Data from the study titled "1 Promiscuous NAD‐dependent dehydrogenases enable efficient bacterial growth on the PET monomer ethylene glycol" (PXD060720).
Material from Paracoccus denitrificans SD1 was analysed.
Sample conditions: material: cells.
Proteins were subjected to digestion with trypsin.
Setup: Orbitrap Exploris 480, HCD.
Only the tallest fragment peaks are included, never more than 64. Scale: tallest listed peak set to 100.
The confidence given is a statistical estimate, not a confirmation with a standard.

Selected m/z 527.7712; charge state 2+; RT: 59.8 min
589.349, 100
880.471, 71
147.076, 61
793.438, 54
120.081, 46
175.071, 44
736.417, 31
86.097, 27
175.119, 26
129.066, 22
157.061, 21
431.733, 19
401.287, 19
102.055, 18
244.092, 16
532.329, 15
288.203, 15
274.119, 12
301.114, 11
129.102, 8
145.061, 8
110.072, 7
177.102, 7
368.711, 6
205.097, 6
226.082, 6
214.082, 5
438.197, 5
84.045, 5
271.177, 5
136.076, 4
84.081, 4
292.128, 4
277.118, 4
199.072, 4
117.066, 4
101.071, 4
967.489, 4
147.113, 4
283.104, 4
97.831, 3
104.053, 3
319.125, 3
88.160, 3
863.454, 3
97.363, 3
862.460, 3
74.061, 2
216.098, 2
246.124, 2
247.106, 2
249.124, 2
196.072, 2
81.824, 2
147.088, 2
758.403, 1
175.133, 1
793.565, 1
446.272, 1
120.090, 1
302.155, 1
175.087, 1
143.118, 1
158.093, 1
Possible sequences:
* SSSGFGMILR [99%]
Molecular formula: C45H75N13O14S | Monoisotopic mass: 1053.5277 Da | Matched intensity: 82% | Backbone bonds with an ion: 8 of 9 | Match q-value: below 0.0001
Peak identities:
86.097 → L/I immonium
104.053 → M immonium
117.066 → internal SG-CO
120.081 → F immonium
145.061 → internal SG
147.076 → a2
157.061 → b2-H2O
158.093 → y1-NH3
175.071 → b2
175.119 → y1
177.102 → internal GF-CO
205.097 → internal GF
244.092 → b3-H2O
271.177 → y2-NH3
274.119 → internal SGF-H2O
288.203 → y2
292.128 → internal SGF
301.114 → b4-H2O
302.155 → internal GMI
319.125 → b4
368.711 → y6++
401.287 → y3
431.733 → y8-H2O++
532.329 → y4
589.349 → y5
736.417 → y6
793.438 → y7
862.460 → y8-H2O
880.471 → y8